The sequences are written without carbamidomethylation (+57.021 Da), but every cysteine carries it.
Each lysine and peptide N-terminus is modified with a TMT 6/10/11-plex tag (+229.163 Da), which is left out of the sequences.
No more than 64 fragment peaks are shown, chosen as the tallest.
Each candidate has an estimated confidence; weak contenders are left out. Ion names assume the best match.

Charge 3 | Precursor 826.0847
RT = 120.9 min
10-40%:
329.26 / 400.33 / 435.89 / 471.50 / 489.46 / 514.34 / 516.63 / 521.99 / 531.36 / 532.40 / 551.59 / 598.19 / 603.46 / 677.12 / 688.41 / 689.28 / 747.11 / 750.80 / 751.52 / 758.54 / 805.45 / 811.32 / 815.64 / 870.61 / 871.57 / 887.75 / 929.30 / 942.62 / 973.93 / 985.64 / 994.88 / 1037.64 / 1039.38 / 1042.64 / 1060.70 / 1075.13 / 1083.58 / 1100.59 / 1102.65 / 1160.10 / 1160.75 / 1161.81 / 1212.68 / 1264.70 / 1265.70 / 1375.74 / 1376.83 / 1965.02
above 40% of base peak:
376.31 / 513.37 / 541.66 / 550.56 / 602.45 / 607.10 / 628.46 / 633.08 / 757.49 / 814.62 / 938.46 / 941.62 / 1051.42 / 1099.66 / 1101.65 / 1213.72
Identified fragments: y1 +K = 376.31, y2 +H = 513.37, y3 +D = 628.46, y4 +E = 757.49, y5 +L = 870.61, y5++ = 435.89, y6 +A = 941.62, y6++ = 471.50, y7 +C = 1101.65, y8 +Y = 1264.70, y8++ = 633.08, y17++ = 1039.38, b1 +V = 329.26, b2 +A = 400.33, b3 +M = 531.36, b4 +A = 602.45, b6 +PD = 814.62, b8 +GN = 985.64, b9 +G = 1042.64, b9++ = 521.99, b10 +G = 1099.66, b10++ = 550.56, b11 +L = 1212.68, b11++ = 607.10, b12 +Y = 1375.74, b12++ = 688.41, b18++ = 1051.42, y7-H2O = 1083.58, b11-H2O++ = 598.19, y2 iso1 = 514.34, b3 iso1 = 532.40, b4 iso1 = 603.46, y4 iso1 = 758.54, b6 iso1 = 815.64, y6 iso1 = 942.62, b10 iso1 = 1100.59, y7 iso1 = 1102.65, y8 iso1 = 1265.70
Likeliest peptide: VAMAPDGNGGLYCALEDHK
Confidence: 0.99
Alternatives: -
Calculated mass: 2475.2292 Da; Precursor error: +1.2 ppm; Cleavages seen: 16 of 18; Source protein: UDP-N-acetylhexosamine pyrophosphorylase-like protein 1 (UAP1L1, Q3KQV9); Protein positions: 219-237; Organism: Homo sapiens; Stretches of unproven order: P5-D6, G7-N8

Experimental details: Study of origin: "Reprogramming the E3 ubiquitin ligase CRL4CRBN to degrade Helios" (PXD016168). Organism(s): Homo sapiens. Conditions of this sample: run type: fraction series; strain: Jurkat; material: cells; health: T-cell acute lymphoblastic leukemia cell line; time: 4 hours; tmt channels: vehicle (DMSO) x3, ALV1 1 µM, ALV2 1 µM; fraction: 18. Digestion: trypsin. Data were collected with CID fragmentation on Orbitrap Fusion Lumos. MS2 resolution: low (0.5 m/z tolerance).